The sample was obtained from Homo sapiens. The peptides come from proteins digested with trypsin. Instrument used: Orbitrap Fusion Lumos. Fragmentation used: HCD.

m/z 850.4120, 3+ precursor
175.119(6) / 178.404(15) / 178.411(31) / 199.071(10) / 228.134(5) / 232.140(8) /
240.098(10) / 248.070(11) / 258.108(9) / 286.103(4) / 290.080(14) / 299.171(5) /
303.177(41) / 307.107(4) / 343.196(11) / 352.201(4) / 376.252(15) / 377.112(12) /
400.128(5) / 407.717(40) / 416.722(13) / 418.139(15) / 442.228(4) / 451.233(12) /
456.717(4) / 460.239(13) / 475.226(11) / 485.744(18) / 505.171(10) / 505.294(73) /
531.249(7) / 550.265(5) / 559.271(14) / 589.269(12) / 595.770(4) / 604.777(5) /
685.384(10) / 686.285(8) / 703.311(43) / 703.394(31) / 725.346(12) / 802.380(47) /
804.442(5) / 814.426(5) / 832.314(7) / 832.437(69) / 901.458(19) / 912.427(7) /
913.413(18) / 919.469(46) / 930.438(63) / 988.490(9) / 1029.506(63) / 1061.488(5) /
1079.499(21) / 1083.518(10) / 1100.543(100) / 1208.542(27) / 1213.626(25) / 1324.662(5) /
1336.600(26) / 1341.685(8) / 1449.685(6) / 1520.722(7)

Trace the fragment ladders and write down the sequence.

The precursor at m/z 850.4120 with charge 3+ has a neutral mass of 2548.214 Da.

y series, read from the C-terminus, starting from water plus a proton (19.018):
y1 175.119: +156.101 = R
y2 232.140: +57.021 = G
y3 303.177: +71.037 = A
y5 475.226: +172.049 = a gap, perhaps D + G
y6 589.269: +114.043 = N
y7 703.311: +114.042 = N
y8 802.380: +99.069 = V
y9 930.438: +128.058 = Q
y10 1029.506: +99.068 = V
y11 1100.543: +71.037 = A
y12 1213.626: +113.083 = L/I
y13 1341.685: +128.059 = Q
From the final y ion to the whole peptide (MH+): 1207.54 = a gap, not read here

The b ladder begins at 1.007 (a proton) and is read from the N-terminus:
b1 376.252: +375.245 = A with the terminal +304.21
b2 505.294: +129.042 = E
b4 703.394: +198.100 = a gap, perhaps P + T
b5 832.437: +129.043 = E
b6 919.469: +87.032 = S
b7 1079.499: +160.030 = C(+57.02)
b8 1208.542: +129.043 = E
b9 1336.600: +128.058 = Q
b10 1449.685: +113.085 = L/I
b11 1520.722: +71.037 = A

From these steps alone: [TMTpro]-AE{198.100}ESC[Carbamidomethyl]EQLAVQVNN{172.049}AGR. L = Leu or Ile.

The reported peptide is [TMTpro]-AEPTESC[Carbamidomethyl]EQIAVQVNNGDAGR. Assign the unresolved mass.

PT weighs 198.100, for the gap of 198.100.
GD weighs 172.048, for the gap of 172.049.
Its calculated mass is 2548.215 Da, and the precursor gives 2548.214.

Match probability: 99%
Ion assignments: 175.119 y1 | 228.134 internal VQ | 232.140 y2 | 240.098 internal EQ-H2O | 248.070 internal SC[Carbamidomethyl] | 258.108 internal EQ | 290.080 internal C[Carbamidomethyl]E | 299.171 internal AVQ | 303.177 y3 | 376.252 b1 | 377.112 internal ESC[Carbamidomethyl] | 400.128 internal C[Carbamidomethyl]EQ-H2O | 418.139 internal C[Carbamidomethyl]EQ | 442.228 internal EQIA | 456.717 y9-H2O 2+ | 475.226 y5 | 505.171 internal SC[Carbamidomethyl]EQ | 505.294 b2 | 589.269 y6 | 685.384 b4-H2O | 686.285 y7-NH3 | 703.311 y7 | 703.394 b4 | 802.380 y8 | 804.442 a5 | 814.426 b5-H2O | 832.437 b5 | 901.458 b6-H2O | 912.427 y9-H2O | 913.413 y9-NH3 | 919.469 b6 | 930.438 y9 | 1029.506 y10 | 1061.488 b7-H2O | 1079.499 b7 | 1083.518 y11-NH3 | 1100.543 y11 | 1208.542 b8 | 1213.626 y12 | 1324.662 y13-NH3 | 1336.600 b9 | 1341.685 y13 | 1449.685 b10 | 1520.722 b11